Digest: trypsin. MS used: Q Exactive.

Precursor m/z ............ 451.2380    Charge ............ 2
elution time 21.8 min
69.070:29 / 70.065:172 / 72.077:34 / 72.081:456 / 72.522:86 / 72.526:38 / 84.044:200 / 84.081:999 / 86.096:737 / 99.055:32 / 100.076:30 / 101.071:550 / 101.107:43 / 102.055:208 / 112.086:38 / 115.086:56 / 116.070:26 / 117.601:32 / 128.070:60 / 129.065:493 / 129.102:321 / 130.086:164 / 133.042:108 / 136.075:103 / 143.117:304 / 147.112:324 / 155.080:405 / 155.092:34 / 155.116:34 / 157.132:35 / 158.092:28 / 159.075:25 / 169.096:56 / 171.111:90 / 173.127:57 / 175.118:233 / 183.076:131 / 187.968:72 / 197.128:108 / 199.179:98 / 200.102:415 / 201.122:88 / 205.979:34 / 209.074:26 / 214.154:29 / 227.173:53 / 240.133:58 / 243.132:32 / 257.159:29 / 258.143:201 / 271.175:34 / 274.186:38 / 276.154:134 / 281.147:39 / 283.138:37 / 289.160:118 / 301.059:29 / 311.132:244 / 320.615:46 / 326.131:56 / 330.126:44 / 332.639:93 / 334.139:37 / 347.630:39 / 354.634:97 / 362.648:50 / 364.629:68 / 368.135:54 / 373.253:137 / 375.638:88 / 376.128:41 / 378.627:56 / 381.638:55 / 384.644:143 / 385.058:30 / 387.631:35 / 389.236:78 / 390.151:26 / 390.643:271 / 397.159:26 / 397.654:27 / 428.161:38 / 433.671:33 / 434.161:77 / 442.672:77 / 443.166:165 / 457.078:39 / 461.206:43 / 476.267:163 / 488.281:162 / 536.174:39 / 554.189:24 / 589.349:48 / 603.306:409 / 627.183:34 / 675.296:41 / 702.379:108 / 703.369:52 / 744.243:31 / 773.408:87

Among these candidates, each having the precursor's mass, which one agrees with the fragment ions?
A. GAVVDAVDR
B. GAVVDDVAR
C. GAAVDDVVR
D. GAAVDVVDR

C
Count of matched b and y ions: 3 for A, 3 for B, 9 for C and 7 for D.

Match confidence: 99%
Annotated peaks: {"101.071": "a2", "129.065": "b2", "72.081": "Imm-V", "200.102": "b3", "603.306": "y5", "175.118": "y1", "488.281": "y4", "373.253": "y3", "702.379": "y6", "773.408": "y7", "330.126": "int VDD", "274.186": "y2", "112.086": "Imm-R-NH3", "257.159": "y2-NH3", "158.092": "y1-NH3"}